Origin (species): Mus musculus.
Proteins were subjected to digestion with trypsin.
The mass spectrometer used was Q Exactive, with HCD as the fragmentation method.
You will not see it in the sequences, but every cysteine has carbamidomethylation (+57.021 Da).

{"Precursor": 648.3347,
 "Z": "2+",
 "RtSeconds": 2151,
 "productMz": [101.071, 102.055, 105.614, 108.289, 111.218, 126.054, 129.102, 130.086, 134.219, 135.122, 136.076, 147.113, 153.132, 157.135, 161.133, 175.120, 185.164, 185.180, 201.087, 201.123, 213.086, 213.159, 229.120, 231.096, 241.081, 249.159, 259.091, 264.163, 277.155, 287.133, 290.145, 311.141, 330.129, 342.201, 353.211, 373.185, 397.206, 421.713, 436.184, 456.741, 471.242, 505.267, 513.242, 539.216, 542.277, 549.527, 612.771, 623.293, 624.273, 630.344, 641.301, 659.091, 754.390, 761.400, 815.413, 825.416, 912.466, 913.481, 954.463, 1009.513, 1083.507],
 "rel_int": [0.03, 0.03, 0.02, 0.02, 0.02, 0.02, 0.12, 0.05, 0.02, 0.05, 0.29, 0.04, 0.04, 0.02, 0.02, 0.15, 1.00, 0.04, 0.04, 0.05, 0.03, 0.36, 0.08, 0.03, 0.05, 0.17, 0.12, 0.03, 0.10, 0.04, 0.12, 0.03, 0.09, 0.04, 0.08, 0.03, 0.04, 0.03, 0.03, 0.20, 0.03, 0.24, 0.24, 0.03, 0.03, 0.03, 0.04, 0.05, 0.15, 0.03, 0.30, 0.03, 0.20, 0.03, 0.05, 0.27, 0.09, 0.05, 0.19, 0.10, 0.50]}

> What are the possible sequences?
{"LVEEAIQCAEK[+6.0201]": 0.99}

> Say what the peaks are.
y1 (153.132), y3 (353.211), y4 (513.242), y5 (641.301), y6 (754.390), y7 (825.416), y8 (954.463), y9 (1083.507), b2 (213.159), b3 (342.201), b4 (471.242), b5 (542.277), y1-H2O (135.122), y2-H2O (264.163), y5-H2O (623.293), y5-NH3 (624.273), a2 (185.164), int(EA) (201.087), int(VE-CO) (201.123), int(VE) (229.120), int(EE-CO) (231.096), int(EE-H2O) (241.081), int(EE) (259.091), int(EEA) (330.129), immonium Q (101.071), immonium E (102.055)

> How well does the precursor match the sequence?
Referenced to the computed m/z of 648.3340, the error is +1.1 ppm.

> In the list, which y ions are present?
y1, y3, y4, y5, y6, y7, y8 and y9.

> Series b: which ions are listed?
b2, b3, b4 and b5.

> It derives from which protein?
Enoyl-CoA hydratase, mitochondrial (Echs1, Q8BH95), residues 218 to 228.